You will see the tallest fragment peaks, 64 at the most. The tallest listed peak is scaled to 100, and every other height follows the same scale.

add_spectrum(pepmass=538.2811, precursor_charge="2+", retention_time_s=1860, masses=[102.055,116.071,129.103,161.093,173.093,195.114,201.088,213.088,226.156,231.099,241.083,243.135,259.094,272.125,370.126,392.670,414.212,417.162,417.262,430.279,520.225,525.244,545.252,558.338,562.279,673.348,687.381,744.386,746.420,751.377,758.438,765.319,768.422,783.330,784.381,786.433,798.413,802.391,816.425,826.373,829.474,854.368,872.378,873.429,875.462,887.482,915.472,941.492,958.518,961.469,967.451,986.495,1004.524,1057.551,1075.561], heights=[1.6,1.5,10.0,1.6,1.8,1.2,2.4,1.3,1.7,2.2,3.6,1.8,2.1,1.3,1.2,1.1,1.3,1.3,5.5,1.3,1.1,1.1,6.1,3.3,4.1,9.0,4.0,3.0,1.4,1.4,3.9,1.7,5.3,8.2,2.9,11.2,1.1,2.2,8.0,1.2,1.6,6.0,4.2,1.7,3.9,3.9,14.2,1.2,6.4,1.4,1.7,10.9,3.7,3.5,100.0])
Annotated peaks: 102.055: Imm-E, 161.093: y2, 272.125: y3-H2O, 414.212: b3, 545.252: b4, 673.348: b5, 758.438: a6, 768.422: b6-H2O, 786.433: b6, 887.482: a7, 915.472: b7, 1075.561: parent
Shortlist:
* REQMKIEAA [firm]
Modifications: none | Calculated monoisotopic mass: 1074.5492 Da | Precursor mass error: -1.4 ppm | Share of listed intensity explained: 55% | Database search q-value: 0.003 | Source protein: Chromodomain-helicase-DNA-binding protein 8 (CHD8, Q9HCK8) | Location: 1762-1770 | Organism: Homo sapiens

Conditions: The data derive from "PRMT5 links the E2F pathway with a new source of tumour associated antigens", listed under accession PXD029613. The sample was sourced from Homo sapiens. The analysis was done without digesting the sample with a protease. Instrument | Orbitrap Fusion Lumos.